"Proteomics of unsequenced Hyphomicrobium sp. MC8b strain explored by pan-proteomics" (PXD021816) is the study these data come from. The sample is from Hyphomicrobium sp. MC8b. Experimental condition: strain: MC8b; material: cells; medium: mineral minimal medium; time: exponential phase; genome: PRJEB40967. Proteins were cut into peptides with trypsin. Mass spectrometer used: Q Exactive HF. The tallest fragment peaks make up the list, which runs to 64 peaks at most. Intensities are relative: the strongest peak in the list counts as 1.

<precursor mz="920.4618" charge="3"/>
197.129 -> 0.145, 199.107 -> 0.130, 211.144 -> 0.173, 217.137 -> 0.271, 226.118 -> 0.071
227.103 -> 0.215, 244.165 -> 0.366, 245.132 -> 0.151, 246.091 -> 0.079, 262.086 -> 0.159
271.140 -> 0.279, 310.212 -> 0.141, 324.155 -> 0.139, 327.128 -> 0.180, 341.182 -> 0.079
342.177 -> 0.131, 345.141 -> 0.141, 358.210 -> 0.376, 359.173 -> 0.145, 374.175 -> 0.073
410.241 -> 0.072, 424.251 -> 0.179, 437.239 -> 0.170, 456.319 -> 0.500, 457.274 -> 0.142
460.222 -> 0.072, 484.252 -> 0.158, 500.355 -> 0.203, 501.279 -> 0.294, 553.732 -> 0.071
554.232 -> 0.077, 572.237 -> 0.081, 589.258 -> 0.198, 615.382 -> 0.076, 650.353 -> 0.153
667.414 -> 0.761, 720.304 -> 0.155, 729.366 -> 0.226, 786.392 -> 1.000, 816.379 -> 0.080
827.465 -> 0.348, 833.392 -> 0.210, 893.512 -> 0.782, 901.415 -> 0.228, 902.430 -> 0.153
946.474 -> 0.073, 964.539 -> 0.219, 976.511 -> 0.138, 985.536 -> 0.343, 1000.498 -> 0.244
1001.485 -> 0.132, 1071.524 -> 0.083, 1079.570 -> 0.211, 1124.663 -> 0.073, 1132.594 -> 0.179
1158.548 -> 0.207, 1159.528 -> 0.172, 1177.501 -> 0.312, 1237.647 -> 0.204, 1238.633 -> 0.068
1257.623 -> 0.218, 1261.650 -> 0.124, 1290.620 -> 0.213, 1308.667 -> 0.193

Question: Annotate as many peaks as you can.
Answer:
501.279: y4
729.366: y6
786.392: y7
901.415: y8
1000.498: y9
1071.524: y10
1158.548: y11
1257.623: y12
827.465: y16²⁺
246.091: b2
359.173: b3
460.222: b4
1177.501: b12
484.252: y4-NH3
271.140: int. AAQ

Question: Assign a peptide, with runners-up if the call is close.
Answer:
1. NMITGAAQM(+15.99)DGAILVVSAVDGPMPQTR (90%)

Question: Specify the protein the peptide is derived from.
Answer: Elongation factor Tu (tuf, A0A1I7ND00, Hyphomicrobium facile), residues 97 to 123 (not unique: other genes encoding it, 1).

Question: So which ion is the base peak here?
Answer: The identity of the m/z 786.392 peak is y7: the last 7 residues (GPMPQTR), charge 1+.

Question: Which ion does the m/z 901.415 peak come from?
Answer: Assignment for m/z 901.415: y8, i.e. the last 8 residues (DGPMPQTR), charge 1+.

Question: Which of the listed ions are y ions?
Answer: y4, y6, y7, y8, y9, y10, y11, y12 and y16.